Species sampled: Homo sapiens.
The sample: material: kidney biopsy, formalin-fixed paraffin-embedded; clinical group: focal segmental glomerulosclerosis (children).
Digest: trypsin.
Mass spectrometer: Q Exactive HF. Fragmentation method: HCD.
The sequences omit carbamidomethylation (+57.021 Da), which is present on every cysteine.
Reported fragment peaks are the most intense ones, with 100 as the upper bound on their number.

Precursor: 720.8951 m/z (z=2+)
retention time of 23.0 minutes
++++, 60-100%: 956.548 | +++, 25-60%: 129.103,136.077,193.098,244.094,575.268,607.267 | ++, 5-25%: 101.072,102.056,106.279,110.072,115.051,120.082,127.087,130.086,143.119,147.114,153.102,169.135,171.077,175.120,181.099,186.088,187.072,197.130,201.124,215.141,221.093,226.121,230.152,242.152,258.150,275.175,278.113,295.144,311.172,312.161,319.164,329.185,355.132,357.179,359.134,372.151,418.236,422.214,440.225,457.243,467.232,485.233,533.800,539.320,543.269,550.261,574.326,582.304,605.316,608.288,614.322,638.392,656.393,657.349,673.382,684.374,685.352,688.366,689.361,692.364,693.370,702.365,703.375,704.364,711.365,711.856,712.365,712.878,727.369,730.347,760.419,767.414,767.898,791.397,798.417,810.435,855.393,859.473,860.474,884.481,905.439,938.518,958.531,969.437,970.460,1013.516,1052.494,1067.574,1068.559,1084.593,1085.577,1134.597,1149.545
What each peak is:
147.114 → y1
319.164 → y3
418.236 → y4
574.326 → y5
673.382 → y6
760.419 → y7
859.473 → y8
956.548 → y9
1084.593 → y10
692.364 → y13²⁺
115.051 → b2
244.094 → b3
357.179 → b4
485.233 → b5
129.103 → y1-H2O
130.086 → y1-NH3
938.518 → y9-H2O
1067.574 → y10-NH3
533.800 → y10-H2O²⁺
467.232 → b5-H2O
329.185 → a4
457.243 → a5
712.365 → prec-NH3²⁺
539.320 → internal PVSVK[Formyl]
638.392 → internal PVSVK[Formyl]V
101.072 → immonium Q
102.056 → immonium E
Peptide: GGEIQPVSVK[Formyl]VGDK
Confidence: 90%
Alternatives: -
Chemical formula: C62H105N17O22 | Monoisotopic mass: 1439.7620 Da | Bond coverage: 12 of 13 | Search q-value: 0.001 | Species: Homo sapiens | Precursor neutral mass: 1439.776 Da